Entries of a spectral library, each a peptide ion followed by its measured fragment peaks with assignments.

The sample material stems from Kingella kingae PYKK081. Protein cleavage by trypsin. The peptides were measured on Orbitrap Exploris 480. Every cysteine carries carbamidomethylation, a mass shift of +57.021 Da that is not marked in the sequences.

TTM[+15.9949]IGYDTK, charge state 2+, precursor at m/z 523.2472
123.117 : 0.31
129.102 : 0.65 [y1-18]
130.086 : 0.76 [y1-17]
147.113 : 0.48 [y1]
157.097 : 0.21
159.076 : 0.09
175.107 : 0.50 [a2]
202.108 : 0.67
203.103 : 0.32 [b2]
204.136 : 0.08
228.329 : 0.77
230.150 : 0.16 [y2-18]
233.132 : 0.24
248.161 : 0.94 [y2]
265.154 : 0.10
268.130 : 0.09
296.145 : 0.08
318.149 : 0.10 [int. M[+15.9949]IG]
332.129 : 0.10 [b3-18]
363.186 : 0.15 [y3]
457.321 : 0.14
583.275 : 1.00 [y5]
589.335 : 0.15
622.821 : 0.09
696.359 : 0.75 [y6]
702.416 : 0.13
779.397 : 0.46 [y7-64]
843.402 : 0.45 [y7]
896.398 : 0.11
Reliability: 0.99